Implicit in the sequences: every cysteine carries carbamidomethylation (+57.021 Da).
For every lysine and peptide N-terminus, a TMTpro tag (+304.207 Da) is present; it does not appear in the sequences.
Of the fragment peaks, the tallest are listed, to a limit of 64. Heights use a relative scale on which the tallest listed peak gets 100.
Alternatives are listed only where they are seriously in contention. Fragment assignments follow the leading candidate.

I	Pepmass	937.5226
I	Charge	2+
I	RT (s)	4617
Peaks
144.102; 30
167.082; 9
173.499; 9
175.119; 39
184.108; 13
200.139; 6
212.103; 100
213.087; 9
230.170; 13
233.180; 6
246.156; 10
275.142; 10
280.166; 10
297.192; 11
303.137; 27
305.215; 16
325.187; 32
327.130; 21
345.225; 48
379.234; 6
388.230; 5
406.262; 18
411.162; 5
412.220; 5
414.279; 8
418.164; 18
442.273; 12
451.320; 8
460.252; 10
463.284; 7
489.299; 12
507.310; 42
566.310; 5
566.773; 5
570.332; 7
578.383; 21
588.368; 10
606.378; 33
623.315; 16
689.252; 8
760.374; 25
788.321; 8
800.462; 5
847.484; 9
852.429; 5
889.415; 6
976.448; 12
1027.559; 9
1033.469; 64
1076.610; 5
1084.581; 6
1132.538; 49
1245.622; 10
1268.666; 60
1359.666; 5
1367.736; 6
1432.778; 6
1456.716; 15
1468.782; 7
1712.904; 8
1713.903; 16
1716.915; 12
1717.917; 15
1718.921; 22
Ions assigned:
  175.119 y1 +R
  1027.559 y9
  1084.581 y10 +G
  1268.666 y12 +PS
  1367.736 y13 +V
  1468.782 y14 +T
  406.262 b1 +T
  507.310 b2 +T
  606.378 b3 +V
  847.484 b6 +PSG
  489.299 b2-H2O
  588.368 b3-H2O
  578.383 a3
  305.215 cleaved tag
Plausible peptides:
* TTVPSGPPMTAILER - 90%
Modifications: only the fixed ones
Monoisotopic mass: 1873.0304 Da
Precursor error: +0.1 ppm
Source protein: SET binding factor 1 (Sbf1, M0RAP5)
Residues: 537-551
Organism: Rattus norvegicus
Precursor neutral mass: 1873.031 Da
Order not fixed by the main ion series: P4-S5, P7-E14

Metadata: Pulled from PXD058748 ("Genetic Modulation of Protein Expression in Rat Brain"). Material from Rattus norvegicus was analysed. The proteins were cleaved with trypsin. How were the spectra acquired? On Orbitrap Fusion, using HCD.